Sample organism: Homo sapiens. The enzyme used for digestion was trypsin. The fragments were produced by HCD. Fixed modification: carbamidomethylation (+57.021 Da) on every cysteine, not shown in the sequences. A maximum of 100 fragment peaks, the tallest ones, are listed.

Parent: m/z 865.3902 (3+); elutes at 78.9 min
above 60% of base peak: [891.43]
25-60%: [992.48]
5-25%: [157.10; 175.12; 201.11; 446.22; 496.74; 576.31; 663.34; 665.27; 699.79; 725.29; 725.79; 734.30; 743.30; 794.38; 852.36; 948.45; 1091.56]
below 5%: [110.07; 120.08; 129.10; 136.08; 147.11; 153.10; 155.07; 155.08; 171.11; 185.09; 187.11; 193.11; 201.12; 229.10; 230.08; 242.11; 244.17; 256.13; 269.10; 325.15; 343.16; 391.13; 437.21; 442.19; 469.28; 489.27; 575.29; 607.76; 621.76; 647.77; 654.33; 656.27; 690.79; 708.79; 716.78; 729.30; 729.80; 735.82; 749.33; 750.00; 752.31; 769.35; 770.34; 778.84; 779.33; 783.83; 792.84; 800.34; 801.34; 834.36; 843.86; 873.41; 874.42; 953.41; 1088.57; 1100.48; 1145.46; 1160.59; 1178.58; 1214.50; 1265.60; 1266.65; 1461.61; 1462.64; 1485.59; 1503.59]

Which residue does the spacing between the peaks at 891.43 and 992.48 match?
Difference 101.05, in line with threonine (T) (residue mass 101.05).

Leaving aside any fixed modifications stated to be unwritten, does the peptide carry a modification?
No reportable modification.

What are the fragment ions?
y1 +R	175.12
y4 +SQV	489.27
y5 +S	576.31
y6 +S	663.34
y7 +M	794.38
y8 +P	891.43
y8^2	446.22
y9 +T	992.48
y9^2	496.74
y10 +V	1091.56
y11 +S	1178.58
y12 +S	1265.60
b2 +SP	185.09
b3 +G	242.11
b4 +T	343.16
b8	852.36
b9 +T	953.41
b10 +F	1100.48
b11 +N	1214.50
b11^2	607.76
b12^2 +D	665.27
b13^2 +S	708.79
b14^2 +S	752.31
y8-H2O	873.41
y8-NH3	874.42
y8-H2O^2	437.21
b4-H2O	325.15
b8-H2O	834.36
b12-H2O^2	656.27
b13-H2O^2	699.79
b14-H2O	1485.59
b14-H2O^2	743.30
b15-H2O^2	792.84
b16-NH3^2	843.86
a2	157.10
int. PG	155.08
int. SV	187.11
int. PM-CO	201.11
int. VT	201.12
int. PM	229.10
int. ND	230.08
int. PGT	256.13
int. PGTGE	442.19
Imm-H	110.07
Imm-F	120.08

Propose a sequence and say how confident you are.
1) SPGTGEWHTFNDSSVTPMSSSQVR | 99%